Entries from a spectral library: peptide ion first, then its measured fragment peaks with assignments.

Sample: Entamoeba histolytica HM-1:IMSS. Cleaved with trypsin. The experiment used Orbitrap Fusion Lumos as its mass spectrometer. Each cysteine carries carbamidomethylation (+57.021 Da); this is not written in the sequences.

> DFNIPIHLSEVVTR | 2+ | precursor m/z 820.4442
-----
175.119	5 y1
181.097	2
183.149	4
200.139	7 int(NI-CO)
213.087	4
215.140	2
228.134	2 int(NI)
229.093	4
235.108	20 a2
240.098	2
244.093	3
244.213	10
245.077	2
245.095	6 b2-H2O
251.150	3 int(IH)
262.119	3 int(FN)
263.103	24 b2
300.203	2
328.162	2
344.157	2
348.203	4 int(PIH)
349.151	4 a3
359.135	3 b3-H2O
374.139	3
375.235	2 y3
377.146	47 b3
445.208	2
461.287	2 int(IPIH)
462.233	4 a4
465.199	2
470.764	18 y8²⁺
474.304	3 y4
490.230	5 b4
532.298	2
566.826	2 y10-H2O²⁺
571.235	2
575.832	22 y10²⁺
603.346	2 y5
632.375	4 y11²⁺
635.234	5
648.232	3
690.378	14 y6
736.278	2
762.929	2 y13²⁺
768.414	2
776.433	2
803.462	14 y7
811.932	3 prec-NH3²⁺
837.424	2 b7
875.498	2
896.414	6
940.520	17 y8
995.484	2
1053.606	6 y9
1079.449	7
1132.653	2 y10-H2O
1133.637	3 y10-NH3
1150.657	100 y10
1166.567	3
1178.518	3
1263.739	3 y11
1313.629	3
1377.792	2 y12
1390.591	2
-----
Chance of being right: 0.99

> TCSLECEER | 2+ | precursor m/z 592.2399
-----
129.102	13
133.043	6 imm. C(cam)
136.076	100
145.097	7
147.113	6
149.045	3
159.076	9
167.056	3
169.097	4
171.077	5
175.119	16 y1
187.071	15
217.082	3
221.085	5
225.043	3
227.049	11
234.091	12 a2
234.145	7
235.144	16
239.095	8
244.166	5
244.214	5
245.059	3
248.070	4
258.108	9
262.085	23 b2
263.140	3
285.009	16
299.061	8
304.162	10 y2
305.113	5
331.107	7 b3-H2O
344.193	3
345.177	3
349.118	6 b3
350.135	16
355.070	47
362.203	6
373.136	5
397.208	3
415.038	4
418.997	3
433.204	5 y3
433.241	5
476.236	3
501.192	3
502.288	4
529.309	93
537.729	3
562.283	5
594.240	3
630.218	6
677.309	3
704.270	7 y5-H2O
722.277	33 y5
734.330	53
787.369	7
833.399	21
835.359	26 y6
904.384	6 y7-H2O
905.373	5 y7-NH3
922.392	100 y7
996.460	5
1082.423	5 y8
-----
Chance of being right: 0.99

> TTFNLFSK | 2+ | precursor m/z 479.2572
-----
101.071	4
102.055	3
110.071	5
112.076	2
120.081	23 imm. F
129.102	12 y1-H2O
130.086	24 y1-NH3
136.076	13
147.113	13 y1
157.097	7
159.113	2
173.128	2
175.108	16 a2
175.119	7
183.113	2
185.092	4 b2-H2O
185.165	3
197.128	2
199.180	67
201.123	9
203.103	8 b2
204.134	12
213.160	2
215.139	2
221.128	3
226.117	3
227.175	25
228.134	3
234.145	7 y2
242.150	3
244.213	10
262.119	7
300.203	5
355.128	3
375.203	6
377.110	19
381.213	8 y3
420.258	13
448.236	3
490.194	20
490.298	4
494.301	4 y4
503.259	5
533.342	9
575.389	4
585.231	3
600.241	5
601.226	9
603.241	4
608.339	7 y5
616.343	3
618.252	25
646.425	12
649.363	7
696.299	3
713.325	3
728.367	3
729.427	2
731.335	100
755.407	17 y6
762.451	4
827.396	2
844.419	51
856.453	3 y7
-----
Chance of being right: 0.99

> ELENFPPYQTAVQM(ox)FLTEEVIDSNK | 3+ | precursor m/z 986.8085
-----
215.139	44 a2
225.124	30 b2-H2O
226.083	21 int(EN-H2O)
226.118	12
228.134	12 int(VQ)
231.098	10 int(TE)
233.128	11
243.134	26 b2
244.093	27 int(EN)
259.075	10
261.156	25 y2
262.119	17 int(NF)
267.117	13
276.102	14 int(QM(ox))
345.182	11
348.188	65 y3
354.167	20 b3-H2O
358.179	22 int(PPY)
360.140	11 int(TEE)
372.176	18 b3
375.202	14
389.183	13 int(PYQ)
391.161	23 int(ENF)
406.143	12
440.216	13
459.211	17 int(TEEV)
463.215	86 y4
468.209	20 b4-H2O
486.236	60 int(PPYQ)
487.233	16
516.747	13
569.271	29
576.298	59 y5
587.282	30 int(PPYQT)
588.272	25
605.293	18 a5
615.277	52 b5-H2O
633.288	79 b5
640.309	16
658.321	33 int(PPYQTA)
675.366	29 y6
757.388	51
776.376	10 y13-H2O²⁺
776.874	16 y13-H2O²⁺ 13C
804.413	35 y7
885.444	33
933.455	42 y8
1016.481	13 y9-H2O
1032.484	28
1034.499	100 y9
1123.062	16
1131.568	46 y20-CH4SO²⁺
1147.582	56 y10
1155.060	15 y20-NH3²⁺
1163.565	51 y20²⁺
1179.544	17
1292.628	17
1294.650	52 y11
1377.685	18 y12-CH4SO
1441.685	18 y12
1505.744	15 y13-CH4SO
1552.727	10 y13-NH3
1569.748	14 y13
1570.749	22 y13 13C
-----
Chance of being right: 0.99